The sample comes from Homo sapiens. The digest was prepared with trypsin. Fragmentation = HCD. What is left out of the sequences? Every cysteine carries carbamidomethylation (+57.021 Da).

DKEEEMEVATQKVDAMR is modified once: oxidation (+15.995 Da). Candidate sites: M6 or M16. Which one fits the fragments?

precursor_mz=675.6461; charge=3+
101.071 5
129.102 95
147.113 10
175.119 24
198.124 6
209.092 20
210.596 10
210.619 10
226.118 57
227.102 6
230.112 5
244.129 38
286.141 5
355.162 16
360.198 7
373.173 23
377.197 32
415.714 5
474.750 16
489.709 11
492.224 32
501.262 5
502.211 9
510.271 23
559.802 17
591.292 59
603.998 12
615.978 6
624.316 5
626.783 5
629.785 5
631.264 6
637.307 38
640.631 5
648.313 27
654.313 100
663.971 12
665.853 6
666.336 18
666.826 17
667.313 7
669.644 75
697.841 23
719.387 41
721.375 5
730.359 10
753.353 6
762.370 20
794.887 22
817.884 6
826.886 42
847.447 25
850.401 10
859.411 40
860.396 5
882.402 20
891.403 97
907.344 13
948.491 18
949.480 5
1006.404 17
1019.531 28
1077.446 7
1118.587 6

Placement on M6 fits y3 at 377.197, y5 at 591.292 and y6 at 719.387; placement on M16 does not. M6 is the site: DKEEEM[Oxidation]EVATQKVDAMR.

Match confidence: secure
Explained peaks: 175.119: y1 +R, 377.197: y3 +AM, 492.224: y4 +D, 591.292: y5 +V, 719.387: y6 +K, 360.198: y6²⁺, 847.447: y7 +Q, 948.491: y8 +T, 474.750: y8²⁺, 1019.531: y9 +A, 510.271: y9²⁺, 1118.587: y10 +V, 559.802: y10²⁺, 624.316: y11²⁺ +E, 697.841: y12²⁺ +M[Oxidation], 762.370: y13²⁺ +E, 826.886: y14²⁺ +E, 891.403: y15²⁺ +E, 637.307: y16³⁺ +K, 244.129: b2 +DK, 373.173: b3 +E, 502.211: b4 +E, 631.264: b5 +E, 907.344: b7 +M[Oxidation]E, 1006.404: b8 +V, 1077.446: b9 +A, 860.396: b15²⁺, 415.714: y7-NH3²⁺, 501.262: y9-H2O²⁺, 753.353: y13-H2O²⁺, 794.887: y14-CH4SO²⁺, 817.884: y14-H2O²⁺, 859.411: y15-CH4SO²⁺, 882.402: y15-H2O²⁺, 226.118: b2-H2O, 227.102: b2-NH3, 355.162: b3-H2O, 654.313: prec-CH4SO³⁺, 669.644: prec-H2O³⁺, 230.112: TQ internal, 286.141: VDA internal, 101.071: imm Q